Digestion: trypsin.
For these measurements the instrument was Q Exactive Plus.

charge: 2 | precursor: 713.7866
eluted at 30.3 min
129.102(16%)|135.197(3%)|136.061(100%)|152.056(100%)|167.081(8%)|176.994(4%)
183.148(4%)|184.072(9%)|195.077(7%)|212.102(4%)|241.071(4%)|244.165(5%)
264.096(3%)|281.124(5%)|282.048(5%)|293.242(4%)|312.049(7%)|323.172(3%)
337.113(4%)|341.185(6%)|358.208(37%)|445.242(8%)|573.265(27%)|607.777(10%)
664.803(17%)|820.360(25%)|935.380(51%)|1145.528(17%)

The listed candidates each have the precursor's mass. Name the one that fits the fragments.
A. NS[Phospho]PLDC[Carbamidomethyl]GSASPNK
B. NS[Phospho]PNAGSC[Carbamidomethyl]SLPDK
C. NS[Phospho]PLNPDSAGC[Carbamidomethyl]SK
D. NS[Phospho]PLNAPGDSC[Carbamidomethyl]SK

A; NS[Phospho]PLDC[Carbamidomethyl]GSASPNK. Compare the matched b and y ions: 7 for A, 3 for B, 4 for C and 4 for D.

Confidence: very strong, 99%
Peak annotations:
935.38 → y_9
358.21 → y_3
573.27 → y_11²⁺
820.36 → y_8
664.80 → precursor-H3PO4²⁺
1145.53 → y_11
129.10 → y_1-H2O
607.78 → y_12-H3PO4²⁺
184.07 → b_2-H3PO4
445.24 → y_4
341.19 → y_3-NH3
281.12 → b_3-H3PO4
282.05 → b_2
212.10 → internal-PN